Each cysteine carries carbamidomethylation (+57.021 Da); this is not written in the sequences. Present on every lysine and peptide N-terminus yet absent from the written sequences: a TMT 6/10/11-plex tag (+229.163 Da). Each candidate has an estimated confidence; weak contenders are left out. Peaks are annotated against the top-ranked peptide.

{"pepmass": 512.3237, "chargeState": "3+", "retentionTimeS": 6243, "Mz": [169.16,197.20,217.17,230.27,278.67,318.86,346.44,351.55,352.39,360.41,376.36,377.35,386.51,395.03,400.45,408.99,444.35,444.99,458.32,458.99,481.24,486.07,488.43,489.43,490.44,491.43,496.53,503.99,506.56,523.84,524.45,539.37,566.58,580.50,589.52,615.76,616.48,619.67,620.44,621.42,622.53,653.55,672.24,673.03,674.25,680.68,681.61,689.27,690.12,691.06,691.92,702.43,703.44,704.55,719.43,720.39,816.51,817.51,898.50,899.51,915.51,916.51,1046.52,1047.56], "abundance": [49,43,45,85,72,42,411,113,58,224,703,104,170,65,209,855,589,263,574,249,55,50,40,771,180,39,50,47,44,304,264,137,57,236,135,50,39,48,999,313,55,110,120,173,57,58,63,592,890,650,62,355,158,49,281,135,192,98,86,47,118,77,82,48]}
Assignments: 376.36 = y1+ +K; 489.43 = y2+ +I; 620.44 = y3+ +M; 278.67 = b3++ +RIG; 915.51 = b6+ +YPV; 458.32 = b6++; 1046.52 = b7+ +M; 523.84 = b7++; 580.50 = b8++ +I; 539.37 = b3-NH3+; 360.41 = y4++ or b4++; 408.99 = y5++ or b5++; 719.43 = b4+ or y4+; 816.51 = y5+ or b5+; 377.35 = y1+ M+1; 621.42 = y3+ M+1; 916.51 = b6+ M+1; 1047.56 = b7+ M+1
Best match: RIGYPVMIK
How sure: 99%
Modified residues: only the fixed ones | Calculated monoisotopic mass: 1533.9471 Da | Intensity explained: 46% | Cleavages seen: 4 of 8 | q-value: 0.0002 | Protein match: Methylcrotonoyl-CoA carboxylase subunit alpha, mitochondrial (MCCC1, Q96RQ3) | Protein positions: 197-205 | Measured neutral mass: 1533.949 Da | Stretches of unproven order: R1-G3, Y4-V6

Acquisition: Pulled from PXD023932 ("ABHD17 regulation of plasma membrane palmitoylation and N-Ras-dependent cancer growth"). Biological source: Homo sapiens. Recorded for this sample: strain: OCI-AML3; material: cells. Protease used: trypsin. The data were collected using CID fragmentation. Low-resolution MS/MS; allow 0.5 m/z on fragment masses.